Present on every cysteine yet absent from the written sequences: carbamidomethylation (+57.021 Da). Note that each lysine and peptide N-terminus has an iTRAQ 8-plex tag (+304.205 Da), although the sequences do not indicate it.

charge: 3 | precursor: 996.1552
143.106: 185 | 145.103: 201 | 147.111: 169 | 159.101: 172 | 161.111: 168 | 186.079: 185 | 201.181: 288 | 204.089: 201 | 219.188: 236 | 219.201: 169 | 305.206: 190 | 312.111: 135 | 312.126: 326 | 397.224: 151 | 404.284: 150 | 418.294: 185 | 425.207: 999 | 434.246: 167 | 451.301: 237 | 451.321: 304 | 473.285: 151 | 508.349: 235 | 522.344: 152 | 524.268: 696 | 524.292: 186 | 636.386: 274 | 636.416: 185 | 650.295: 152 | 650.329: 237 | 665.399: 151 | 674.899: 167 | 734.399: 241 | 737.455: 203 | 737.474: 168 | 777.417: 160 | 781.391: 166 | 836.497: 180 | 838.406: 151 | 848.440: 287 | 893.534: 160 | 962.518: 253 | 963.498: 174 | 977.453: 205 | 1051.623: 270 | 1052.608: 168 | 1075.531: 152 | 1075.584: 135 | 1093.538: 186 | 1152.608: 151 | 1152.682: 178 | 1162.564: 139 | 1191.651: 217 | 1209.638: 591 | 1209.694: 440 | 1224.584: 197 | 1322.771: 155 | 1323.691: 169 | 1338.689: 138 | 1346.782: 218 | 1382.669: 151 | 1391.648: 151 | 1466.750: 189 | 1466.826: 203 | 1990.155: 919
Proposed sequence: IGMGGGAASSMVSGQNDAELDFNAVQR
Estimated probability: 90%
Modified residues: only the fixed ones
Formula: C116[13C]7H200N37[15N]O44S2
Precursor error: +7.0 ppm
Share of listed intensity explained: 22%
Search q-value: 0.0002
Assigned peaks: 425.207 [y7²⁺] | 848.440 [b7] | 962.518 [y8] | 734.399 [y6] | 1224.584 [b11] | 1093.538 [b10] | 418.294 [b1] | 1323.691 [b12] | 777.417 [b6] | 1075.531 [b10-H2O] | 1391.648 [y12] | 473.285 [y4] | 1162.564 [y10]

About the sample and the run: The material is from Arachis hypogaea. Recorded for this sample: run type: fraction series; material: shell; extract: high-pH reversed-phase peptide fraction; itraq channels: mixed treatment conditions. Proteolysis was carried out with trypsin. The mass spectrometer was TripleTOF 5600.